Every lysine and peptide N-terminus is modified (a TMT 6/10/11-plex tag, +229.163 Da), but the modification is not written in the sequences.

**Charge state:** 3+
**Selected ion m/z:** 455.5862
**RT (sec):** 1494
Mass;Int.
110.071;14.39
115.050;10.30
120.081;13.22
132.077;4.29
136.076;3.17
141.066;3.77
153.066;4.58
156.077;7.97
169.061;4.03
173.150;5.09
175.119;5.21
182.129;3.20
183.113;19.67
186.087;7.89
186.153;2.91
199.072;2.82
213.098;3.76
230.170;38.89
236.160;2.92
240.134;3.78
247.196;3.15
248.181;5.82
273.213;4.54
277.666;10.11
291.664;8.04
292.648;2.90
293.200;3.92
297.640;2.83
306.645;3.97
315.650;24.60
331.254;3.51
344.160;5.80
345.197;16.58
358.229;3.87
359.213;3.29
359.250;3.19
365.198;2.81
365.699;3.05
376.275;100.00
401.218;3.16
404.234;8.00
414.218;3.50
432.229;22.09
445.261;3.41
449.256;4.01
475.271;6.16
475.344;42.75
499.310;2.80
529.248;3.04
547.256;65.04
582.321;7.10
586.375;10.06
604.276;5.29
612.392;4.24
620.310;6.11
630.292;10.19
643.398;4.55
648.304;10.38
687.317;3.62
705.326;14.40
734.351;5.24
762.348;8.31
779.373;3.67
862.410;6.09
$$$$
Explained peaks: 115.050 internal GG | 186.087 internal GQ | 230.170 whole tag | 345.197 b1 | 359.250 y1-NH3 | 376.275 y1 | 404.234 a2 | 414.218 b2-H2O | 432.229 b2 | 475.344 y2 | 529.248 b3-H2O | 547.256 b3 | 586.375 y3-NH3 | 620.310 a4 | 630.292 b4-H2O | 643.398 y4-NH3 | 648.304 b4 | 687.317 b5-H2O | 705.326 b5 | 734.351 a6 | 762.348 b6
ID: DSDTGGQVK
Chance of being right: 99%
Modifications: only the fixed ones
Elemental formula: C51[13C]8H99N13[15N]2O21
Theoretical neutral mass: 1363.7349 Da
Mass error: +1.4 ppm
Bonds covered: 8 of 8
Protein: Sucrose-phosphate synthase (KIW84_041248, A0A9D4X7K4)
Residues: 194-202
Species: Pisum sativum
Measured neutral mass: 1363.737 Da

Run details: Sample source (organism): Lathyrus oleraceus subsp. oleraceus. Yellow pea seeds were treated with radio frequency processing and the protein isolate was analysed by TMT-labelled global proteomics. Runs are fractions of two TMT plexes; the mixed conditions are labelled within each run. Sample conditions: material: seed protein isolate. Proteins were digested with trypsin. The fragmentation method was HCD, and the measurements were made on Q Exactive.